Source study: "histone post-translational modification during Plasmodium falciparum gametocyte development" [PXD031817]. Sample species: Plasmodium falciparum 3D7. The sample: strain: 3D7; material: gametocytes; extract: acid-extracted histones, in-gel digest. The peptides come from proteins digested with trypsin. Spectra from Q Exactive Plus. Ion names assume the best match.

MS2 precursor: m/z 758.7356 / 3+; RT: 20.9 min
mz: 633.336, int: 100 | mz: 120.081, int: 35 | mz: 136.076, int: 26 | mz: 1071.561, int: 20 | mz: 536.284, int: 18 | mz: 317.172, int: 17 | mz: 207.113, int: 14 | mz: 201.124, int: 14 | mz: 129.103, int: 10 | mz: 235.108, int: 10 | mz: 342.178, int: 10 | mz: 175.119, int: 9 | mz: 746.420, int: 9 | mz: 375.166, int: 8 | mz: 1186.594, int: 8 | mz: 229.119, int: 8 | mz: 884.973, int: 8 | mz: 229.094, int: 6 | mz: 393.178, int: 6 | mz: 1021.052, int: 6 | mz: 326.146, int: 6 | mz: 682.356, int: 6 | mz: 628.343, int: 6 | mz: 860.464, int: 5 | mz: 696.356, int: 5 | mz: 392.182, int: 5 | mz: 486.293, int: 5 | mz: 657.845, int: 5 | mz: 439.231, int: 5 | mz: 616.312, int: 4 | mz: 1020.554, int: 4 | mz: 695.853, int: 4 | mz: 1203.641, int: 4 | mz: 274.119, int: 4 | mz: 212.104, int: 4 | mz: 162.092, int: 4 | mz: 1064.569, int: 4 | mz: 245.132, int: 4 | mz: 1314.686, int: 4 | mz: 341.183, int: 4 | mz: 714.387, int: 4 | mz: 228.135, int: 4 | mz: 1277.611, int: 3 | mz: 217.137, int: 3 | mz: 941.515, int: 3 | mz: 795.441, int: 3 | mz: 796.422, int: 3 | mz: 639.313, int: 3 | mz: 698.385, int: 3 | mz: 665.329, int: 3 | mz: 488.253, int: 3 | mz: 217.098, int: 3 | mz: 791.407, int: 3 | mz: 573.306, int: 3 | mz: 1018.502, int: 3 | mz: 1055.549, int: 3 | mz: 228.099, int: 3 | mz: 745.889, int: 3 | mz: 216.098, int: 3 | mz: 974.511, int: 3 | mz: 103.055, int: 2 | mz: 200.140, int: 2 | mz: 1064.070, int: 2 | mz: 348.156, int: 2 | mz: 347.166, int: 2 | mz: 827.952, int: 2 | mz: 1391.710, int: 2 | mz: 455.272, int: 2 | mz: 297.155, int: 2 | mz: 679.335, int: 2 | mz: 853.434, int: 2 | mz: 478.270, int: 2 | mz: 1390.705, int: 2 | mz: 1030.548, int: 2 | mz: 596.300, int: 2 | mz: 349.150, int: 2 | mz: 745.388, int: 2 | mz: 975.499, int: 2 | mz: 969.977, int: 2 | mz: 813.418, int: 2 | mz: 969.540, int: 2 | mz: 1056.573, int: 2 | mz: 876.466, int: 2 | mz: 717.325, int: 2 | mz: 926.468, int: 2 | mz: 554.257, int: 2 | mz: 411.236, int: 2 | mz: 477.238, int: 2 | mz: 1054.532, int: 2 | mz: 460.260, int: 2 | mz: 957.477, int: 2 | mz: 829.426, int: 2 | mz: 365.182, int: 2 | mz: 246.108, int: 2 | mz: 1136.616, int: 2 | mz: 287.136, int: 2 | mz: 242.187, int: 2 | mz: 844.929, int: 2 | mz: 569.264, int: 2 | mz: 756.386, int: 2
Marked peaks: 175.12 -> y(1)+ +R, 439.23 -> y(3)+ +TY, 536.28 -> y(4)+ +P, 633.34 -> y(5)+ +P, 317.17 -> y(5)++, 746.42 -> y(6)+ +L, 860.46 -> y(7)+ +N, 974.51 -> y(8)+ +N, 1071.56 -> y(9)+ +P, 1186.59 -> y(10)+ +D, 1314.69 -> y(11)+ +K, 657.85 -> y(11)++, 714.39 -> y(12)++ +L, 827.95 -> y(14)++ +NL, 884.97 -> y(15)++ +N, 941.52 -> y(16)++ +I, 1020.55 -> y(18)++ +GT, 1064.07 -> y(19)++ +S, 235.11 -> b(2)+ +FS, 393.18 -> b(4)+ +GT, 1203.64 -> b(11)+, 616.31 -> y(5)-NH3+, 957.48 -> y(8)-NH3+, 1054.53 -> y(9)-NH3+, 876.47 -> y(15)-NH3++, 1055.55 -> y(19)-NH3++, 217.10 -> b(2)-H2O+, 274.12 -> b(3)-H2O+, 375.17 -> b(4)-H2O+, 488.25 -> b(5)-H2O+, 717.33 -> b(7)-NH3+, 829.43 -> b(8)-H2O+, 756.39 -> b(14)-NH3++, 207.11 -> a(2)+, 365.18 -> a(4)+, 200.14 -> internal-IN-CO, 212.10 -> internal-PN, 228.10 -> internal-SGT-H2O, 228.14 -> internal-IN, 229.09 -> internal-NN, 242.19 -> internal-LK, 246.11 -> internal-SGT, 326.15 -> internal-PNN, 341.18 -> internal-KDP, 342.18 -> internal-INN, 120.08 -> Imm-F, 136.08 -> Imm-Y, 1021.05 -> y(18)++ M+1, 1064.57 -> y(19)++ M+1
Possible sequences:
* FSGTINNLLKDPNNLPPTYR, 99%
Modified residues: none | Formula: C102H160N28O31 | Error: +2.0 ppm | Backbone bonds with an ion: 16 of 19 | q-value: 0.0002